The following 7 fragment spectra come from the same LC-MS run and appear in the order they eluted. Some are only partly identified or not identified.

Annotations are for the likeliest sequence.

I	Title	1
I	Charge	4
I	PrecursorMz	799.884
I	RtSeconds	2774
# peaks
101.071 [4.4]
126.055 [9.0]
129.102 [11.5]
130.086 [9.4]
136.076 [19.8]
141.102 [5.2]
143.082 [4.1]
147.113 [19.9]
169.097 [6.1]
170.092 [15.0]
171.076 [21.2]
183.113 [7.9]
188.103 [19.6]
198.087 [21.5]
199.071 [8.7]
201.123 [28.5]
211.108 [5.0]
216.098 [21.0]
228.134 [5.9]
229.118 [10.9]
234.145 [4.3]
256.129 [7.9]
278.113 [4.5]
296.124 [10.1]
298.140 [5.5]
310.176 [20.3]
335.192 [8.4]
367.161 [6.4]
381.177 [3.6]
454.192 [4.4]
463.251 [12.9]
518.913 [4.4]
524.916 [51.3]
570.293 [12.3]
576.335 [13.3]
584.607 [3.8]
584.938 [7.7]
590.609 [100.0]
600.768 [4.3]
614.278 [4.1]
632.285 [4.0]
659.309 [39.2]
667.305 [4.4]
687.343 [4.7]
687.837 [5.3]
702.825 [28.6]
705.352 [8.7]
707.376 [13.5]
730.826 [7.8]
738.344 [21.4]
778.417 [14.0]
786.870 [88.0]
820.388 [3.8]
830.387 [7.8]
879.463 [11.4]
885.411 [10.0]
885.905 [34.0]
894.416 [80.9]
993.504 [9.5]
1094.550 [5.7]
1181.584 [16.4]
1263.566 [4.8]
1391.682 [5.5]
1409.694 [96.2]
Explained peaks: 147.113 = y1 | 234.145 = y2 | 335.192 = y3 | 463.251 = y4 | 576.335 = y5 | 707.376 = y6 | 778.417 = y7 | 879.463 = y8 | 993.504 = y9 | 1094.550 = y10 | 1181.584 = y11 | 1409.694 = y13 | 705.352 = y13²⁺ | 894.416 = b15²⁺ | 129.102 = y1-H2O | 130.086 = y1-NH3 | 1391.682 = y13-H2O | 885.411 = b15-H2O²⁺ | 885.905 = b15-NH3²⁺ | 101.071 = immonium Q
Call: DAEEWFHTKSAELN(+0.98)KEVSTNTAMIQTSK
Estimated probability: 90%
Calculated mass: 3195.5030 Da
Protein: Keratin, type I cytoskeletal 13 (KRT13, P13646)
Organism: Homo sapiens
Neutral mass: 3195.507 Da

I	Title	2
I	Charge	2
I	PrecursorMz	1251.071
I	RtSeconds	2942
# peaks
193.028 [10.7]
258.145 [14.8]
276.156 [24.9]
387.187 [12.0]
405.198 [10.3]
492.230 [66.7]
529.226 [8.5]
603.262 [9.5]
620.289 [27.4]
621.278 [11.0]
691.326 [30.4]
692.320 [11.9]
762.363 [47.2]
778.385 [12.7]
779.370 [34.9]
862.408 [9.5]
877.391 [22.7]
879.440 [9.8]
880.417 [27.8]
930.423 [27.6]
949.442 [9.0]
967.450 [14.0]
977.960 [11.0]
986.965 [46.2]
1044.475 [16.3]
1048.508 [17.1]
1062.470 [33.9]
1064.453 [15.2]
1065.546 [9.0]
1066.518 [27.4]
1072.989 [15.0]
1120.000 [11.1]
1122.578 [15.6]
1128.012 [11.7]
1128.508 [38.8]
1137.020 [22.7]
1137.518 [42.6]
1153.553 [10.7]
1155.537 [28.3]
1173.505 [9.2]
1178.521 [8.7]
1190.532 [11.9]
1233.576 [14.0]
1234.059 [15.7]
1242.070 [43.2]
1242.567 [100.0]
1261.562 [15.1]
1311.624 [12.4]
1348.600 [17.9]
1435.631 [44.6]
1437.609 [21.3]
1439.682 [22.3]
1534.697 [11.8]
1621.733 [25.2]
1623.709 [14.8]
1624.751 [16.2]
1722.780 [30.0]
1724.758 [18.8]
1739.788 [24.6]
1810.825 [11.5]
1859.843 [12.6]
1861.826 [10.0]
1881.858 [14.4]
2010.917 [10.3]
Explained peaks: 276.156 = y2 | 405.198 = y3 | 492.230 = y4 | 620.289 = y5 | 691.326 = y6 | 762.363 = y7 | 877.391 = y8 | 1062.470 = y10 | 1190.532 = y11 | 1261.562 = y12 | 1348.600 = y13 | 1435.631 = y14 | 1534.697 = y15 | 1621.733 = y16 | 1722.780 = y17 | 1859.843 = y18 | 930.423 = y18²⁺ | 986.965 = y19²⁺ | 1044.475 = y20²⁺ | 1072.989 = y21²⁺ | 1137.020 = y22²⁺ | 529.226 = b5 | 779.370 = b7 | 880.417 = b8 | 967.450 = b9 | 1066.518 = b10 | 1153.553 = b11 | 1311.624 = b13 | 1439.682 = b14 | 1624.751 = b16 | 1739.788 = b17 | 1810.825 = b18 | 1881.858 = b19 | 258.145 = y2-H2O | 387.187 = y3-H2O | 603.262 = y5-NH3 | 1173.505 = y11-NH3 | 977.960 = y19-H2O²⁺ | 1128.012 = y22-H2O²⁺ | 1128.508 = y22-NH3²⁺ | 862.408 = b8-H2O | 949.442 = b9-H2O | 1048.508 = b10-H2O | 1242.070 = prec-H2O²⁺ | 1242.567 = prec-NH3²⁺ | 1137.518 = y22²⁺ 13C
Call: LDQGN(+0.98)LHTSVSSAQGQDAAQSEEK
Estimated probability: 98%
Calculated mass: 2500.1314 Da
Protein: Cornulin (CRNN, Q9UBG3)
Organism: Homo sapiens
Neutral mass: 2500.127 Da

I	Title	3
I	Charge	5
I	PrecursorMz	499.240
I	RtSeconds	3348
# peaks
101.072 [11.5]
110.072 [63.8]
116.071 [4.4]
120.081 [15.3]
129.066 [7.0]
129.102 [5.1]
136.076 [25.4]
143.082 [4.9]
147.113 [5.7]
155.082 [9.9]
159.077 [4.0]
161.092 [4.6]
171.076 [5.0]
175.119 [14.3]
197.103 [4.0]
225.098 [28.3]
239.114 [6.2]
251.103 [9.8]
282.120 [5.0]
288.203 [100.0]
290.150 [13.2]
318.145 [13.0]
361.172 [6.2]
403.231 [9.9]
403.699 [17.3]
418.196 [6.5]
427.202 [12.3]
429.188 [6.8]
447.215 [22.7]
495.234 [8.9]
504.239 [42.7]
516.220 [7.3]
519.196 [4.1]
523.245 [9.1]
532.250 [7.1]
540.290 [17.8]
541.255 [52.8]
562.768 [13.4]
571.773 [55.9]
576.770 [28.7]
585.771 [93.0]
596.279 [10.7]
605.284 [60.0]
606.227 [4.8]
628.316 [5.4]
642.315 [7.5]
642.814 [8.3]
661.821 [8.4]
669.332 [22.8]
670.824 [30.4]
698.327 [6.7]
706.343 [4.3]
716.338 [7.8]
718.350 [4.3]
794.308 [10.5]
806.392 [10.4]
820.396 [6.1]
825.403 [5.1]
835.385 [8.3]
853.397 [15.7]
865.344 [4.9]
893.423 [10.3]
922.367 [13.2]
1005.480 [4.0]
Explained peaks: 175.119 = y1 | 288.203 = y2 | 403.231 = y3 | 540.290 = y4 | 669.332 = y5 | 806.392 = y6 | 403.699 = y6²⁺ | 893.423 = y7 | 447.215 = y7²⁺ | 541.255 = y9²⁺ | 361.172 = y9³⁺ | 576.770 = y10²⁺ | 605.284 = y11²⁺ | 661.821 = y12²⁺ | 820.396 = y15²⁺ | 225.098 = b2 | 282.120 = b3 | 429.188 = b4 | 516.220 = b5 | 716.338 = b7 | 853.397 = b8 | 427.202 = b8²⁺ | 504.239 = b10²⁺ | 585.771 = b11²⁺ | 642.315 = b12²⁺ | 670.824 = b13²⁺ | 706.343 = b14²⁺ | 532.250 = y9-H2O²⁺ | 596.279 = y11-H2O²⁺ | 698.327 = b7-H2O | 835.385 = b8-H2O | 418.196 = b8-H2O²⁺ | 495.234 = b10-H2O²⁺ | 197.103 = a2 | 825.403 = a8 | 101.072 = internal GA-CO | 129.066 = internal GA | 155.082 = internal PG | 159.077 = internal AS | 239.114 = internal TH | 318.145 = internal PGY | 519.196 = internal HEHD | 110.072 = immonium H | 120.081 = immonium F | 136.076 = immonium Y | 642.814 = b12²⁺ 13C
Call: HSGFSVTHPGYLGASTSHEHDLR
Estimated probability: 99%
Calculated mass: 2491.1629 Da
Protein: Kallikrein-12 (KLK12, Q9UKR0)
Organism: Homo sapiens
Neutral mass: 2491.164 Da

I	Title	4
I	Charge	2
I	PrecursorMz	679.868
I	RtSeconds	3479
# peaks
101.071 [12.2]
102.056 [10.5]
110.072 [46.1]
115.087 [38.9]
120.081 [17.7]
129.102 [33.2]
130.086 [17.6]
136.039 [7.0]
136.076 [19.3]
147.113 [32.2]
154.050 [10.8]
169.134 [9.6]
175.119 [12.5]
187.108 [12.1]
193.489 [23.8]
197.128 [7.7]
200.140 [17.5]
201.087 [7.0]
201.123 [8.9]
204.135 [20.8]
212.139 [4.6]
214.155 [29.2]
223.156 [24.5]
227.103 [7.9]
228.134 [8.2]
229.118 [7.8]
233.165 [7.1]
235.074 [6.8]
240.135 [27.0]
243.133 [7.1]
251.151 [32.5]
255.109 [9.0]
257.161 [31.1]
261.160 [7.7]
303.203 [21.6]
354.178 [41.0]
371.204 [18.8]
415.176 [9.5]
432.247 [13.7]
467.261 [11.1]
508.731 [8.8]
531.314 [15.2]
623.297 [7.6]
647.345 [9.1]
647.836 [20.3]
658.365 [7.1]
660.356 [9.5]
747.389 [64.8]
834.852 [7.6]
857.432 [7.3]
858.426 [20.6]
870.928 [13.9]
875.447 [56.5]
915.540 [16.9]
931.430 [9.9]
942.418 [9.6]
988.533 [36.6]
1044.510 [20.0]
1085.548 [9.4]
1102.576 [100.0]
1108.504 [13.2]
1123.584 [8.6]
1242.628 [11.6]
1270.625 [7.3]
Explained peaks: 147.113 = y1 | 303.203 = y3 | 432.247 = y4 | 531.314 = y5 | 660.356 = y6 | 747.389 = y7 | 875.447 = y8 | 988.533 = y9 | 1102.576 = y10 | 257.161 = b2 | 371.204 = b3 | 129.102 = y1-H2O | 130.086 = y1-NH3 | 857.432 = y8-H2O | 858.426 = y8-NH3 | 1085.548 = y10-NH3 | 1242.628 = y11-NH3 | 240.135 = b2-NH3 | 354.178 = b3-NH3 | 467.261 = b4-NH3 | 200.140 = internal NL-CO | 201.123 = internal EV-CO | 228.134 = internal NL | 229.118 = internal EV | 101.071 = immonium Q | 102.056 = immonium E
Call: VR(+0.98)NLQSEVEGVK
Estimated probability: 99%
Calculated mass: 1357.7201 Da
Protein: Vesicle-associated membrane protein 8 (VAMP8, Q9BV40)
Organism: Homo sapiens
Neutral mass: 1357.721 Da

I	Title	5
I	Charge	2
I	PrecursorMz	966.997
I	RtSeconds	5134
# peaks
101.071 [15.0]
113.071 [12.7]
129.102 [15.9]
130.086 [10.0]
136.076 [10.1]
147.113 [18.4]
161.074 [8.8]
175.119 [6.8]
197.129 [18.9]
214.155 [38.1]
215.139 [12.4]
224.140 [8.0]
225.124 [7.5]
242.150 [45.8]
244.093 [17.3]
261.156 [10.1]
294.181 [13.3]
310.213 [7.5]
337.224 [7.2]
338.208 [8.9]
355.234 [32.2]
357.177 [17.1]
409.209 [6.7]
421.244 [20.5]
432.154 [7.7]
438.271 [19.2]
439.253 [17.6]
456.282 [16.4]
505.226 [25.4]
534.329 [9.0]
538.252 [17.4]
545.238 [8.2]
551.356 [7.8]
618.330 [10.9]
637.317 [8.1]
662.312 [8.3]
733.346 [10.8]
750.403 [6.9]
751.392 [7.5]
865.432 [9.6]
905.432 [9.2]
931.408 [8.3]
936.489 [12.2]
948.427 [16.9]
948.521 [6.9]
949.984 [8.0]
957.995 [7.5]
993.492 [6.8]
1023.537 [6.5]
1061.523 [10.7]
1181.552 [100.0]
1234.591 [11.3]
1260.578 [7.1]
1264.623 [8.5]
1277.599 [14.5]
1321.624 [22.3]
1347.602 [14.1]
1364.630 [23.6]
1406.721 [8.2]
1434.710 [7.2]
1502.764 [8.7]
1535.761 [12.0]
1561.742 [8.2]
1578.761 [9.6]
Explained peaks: 147.113 = y1 | 662.312 = y5 | 733.346 = y6 | 1061.523 = y9 | 1277.599 = y11 | 1364.630 = y12 | 1578.761 = y14 | 242.150 = b2 | 355.234 = b3 | 456.282 = b4 | 129.102 = y1-H2O | 130.086 = y1-NH3 | 931.408 = y8-NH3 | 1260.578 = y11-NH3 | 1347.602 = y12-NH3 | 1561.742 = y14-NH3 | 224.140 = b2-H2O | 225.124 = b2-NH3 | 337.224 = b3-H2O | 338.208 = b3-NH3 | 438.271 = b4-H2O | 439.253 = b4-NH3 | 551.356 = b5-H2O | 101.071 = a1 | 214.155 = a2 | 957.995 = prec-H2O²⁺ | 197.129 = internal LT-H2O | 215.139 = internal LT
Call: QLLTLSSELSQARDEN(+0.98)K
Estimated probability: 60%
Competing matches: QLLTLSSELSQAR(+0.98)DENK (30%); QLLTLSSELSQ(+0.98)ARDENK (10%)
Protein: Ezrin (EZR, P15311)
Organism: Homo sapiens
Neutral mass: 1931.979 Da

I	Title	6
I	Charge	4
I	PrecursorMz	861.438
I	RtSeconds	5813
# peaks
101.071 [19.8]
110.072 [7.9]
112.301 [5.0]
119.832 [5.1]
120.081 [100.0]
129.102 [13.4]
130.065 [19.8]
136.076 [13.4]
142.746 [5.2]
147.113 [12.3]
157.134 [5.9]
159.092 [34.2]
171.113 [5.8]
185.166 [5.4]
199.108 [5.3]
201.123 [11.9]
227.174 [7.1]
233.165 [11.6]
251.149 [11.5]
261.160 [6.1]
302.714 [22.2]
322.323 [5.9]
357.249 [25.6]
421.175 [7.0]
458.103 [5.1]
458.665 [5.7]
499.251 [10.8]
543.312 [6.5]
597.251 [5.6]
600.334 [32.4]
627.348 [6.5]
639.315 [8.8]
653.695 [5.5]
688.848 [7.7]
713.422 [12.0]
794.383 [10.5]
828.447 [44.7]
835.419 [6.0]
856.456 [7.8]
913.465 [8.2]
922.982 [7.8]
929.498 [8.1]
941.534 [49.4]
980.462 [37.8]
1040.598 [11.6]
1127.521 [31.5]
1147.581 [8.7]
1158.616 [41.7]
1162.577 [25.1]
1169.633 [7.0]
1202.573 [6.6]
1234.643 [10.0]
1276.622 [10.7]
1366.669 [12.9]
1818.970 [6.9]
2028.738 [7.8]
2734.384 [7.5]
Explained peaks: 147.113 = y1 | 357.249 = y3 | 543.312 = y5 | 600.334 = y6 | 713.422 = y7 | 828.447 = y8 | 941.534 = y9 | 1040.598 = y10 | 1169.633 = y11 | 1158.616 = y21²⁺ | 251.149 = b2 | 794.383 = b7 | 980.462 = b8 | 1127.521 = b9 | 129.102 = y1-H2O | 171.113 = internal LG | 233.165 = internal FI-CO | 261.160 = internal FI | 421.175 = internal YQE | 499.251 = internal PEGSK | 101.071 = immonium Q | 110.072 = immonium H | 120.081 = immonium F | 136.076 = immonium Y | 159.092 = immonium W
Call: LHNLN(+0.98)SNWFPEGSKPFIYQEVIDLGGEPIK
Estimated probability: 35%
Competing matches: LHNLNSN(+0.98)WFPEGSKPFIYQEVIDLGGEPIK (30%); LHN(+0.98)LNSNWFPEGSKPFIYQEVIDLGGEPIK (25%)
Neutral mass: 3441.723 Da

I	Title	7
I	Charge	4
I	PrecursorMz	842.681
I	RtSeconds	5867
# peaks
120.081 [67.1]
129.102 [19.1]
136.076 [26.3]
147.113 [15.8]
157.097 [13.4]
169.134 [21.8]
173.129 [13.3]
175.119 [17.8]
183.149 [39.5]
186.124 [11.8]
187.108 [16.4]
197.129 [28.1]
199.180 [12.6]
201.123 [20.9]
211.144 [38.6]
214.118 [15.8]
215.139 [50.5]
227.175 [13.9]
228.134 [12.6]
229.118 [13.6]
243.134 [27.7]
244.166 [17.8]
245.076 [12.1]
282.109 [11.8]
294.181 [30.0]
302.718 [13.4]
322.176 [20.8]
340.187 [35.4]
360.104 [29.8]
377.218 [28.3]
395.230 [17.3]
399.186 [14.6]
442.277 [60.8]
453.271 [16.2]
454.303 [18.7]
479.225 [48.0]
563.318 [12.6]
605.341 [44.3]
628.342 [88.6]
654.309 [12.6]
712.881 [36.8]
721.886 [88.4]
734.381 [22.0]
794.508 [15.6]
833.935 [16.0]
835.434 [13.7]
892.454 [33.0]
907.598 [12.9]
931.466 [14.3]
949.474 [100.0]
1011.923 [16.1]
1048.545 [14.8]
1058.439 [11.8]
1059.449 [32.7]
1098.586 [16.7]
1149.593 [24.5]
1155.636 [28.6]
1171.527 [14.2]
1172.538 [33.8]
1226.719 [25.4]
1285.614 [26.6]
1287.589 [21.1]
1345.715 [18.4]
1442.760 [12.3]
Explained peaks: 175.119 = y1 | 442.277 = y4 | 605.341 = y5 | 734.381 = y6 | 835.434 = y7 | 892.454 = y8 | 949.474 = y9 | 1048.545 = y10 | 1149.593 = y11 | 1345.715 = y13 | 1442.760 = y14 | 721.886 = y14²⁺ | 243.134 = b2 | 340.187 = b3 | 453.271 = b4 | 931.466 = y9-H2O | 712.881 = y14-H2O²⁺ | 322.176 = b3-H2O | 215.139 = a2 | 129.102 = internal VG-CO | 157.097 = internal VG | 169.134 = internal PV-CO | 173.129 = internal SL-CO | 183.149 = internal IP-CO | 187.108 = internal VS | 197.129 = internal PV | 201.123 = internal SL | 211.144 = internal IP | 214.118 = internal VGG | 228.134 = internal NL | 229.118 = internal LD | 294.181 = internal PPV | 395.230 = internal PPVT | 399.186 = internal DVSP | 120.081 = immonium F | 136.076 = immonium Y
Call: EIPLPGPSSLDSFGNLDVSPPVTVGGTEYPLGR
Estimated probability: 90%
Calculated mass: 3366.6984 Da
Protein: Protein-arginine deiminase type-1 (PADI1, Q9ULC6)
Organism: Homo sapiens
Neutral mass: 3366.695 Da

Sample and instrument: The sample is from Homo sapiens. Protease for the digest: trypsin. Ion dissociation was performed by HCD.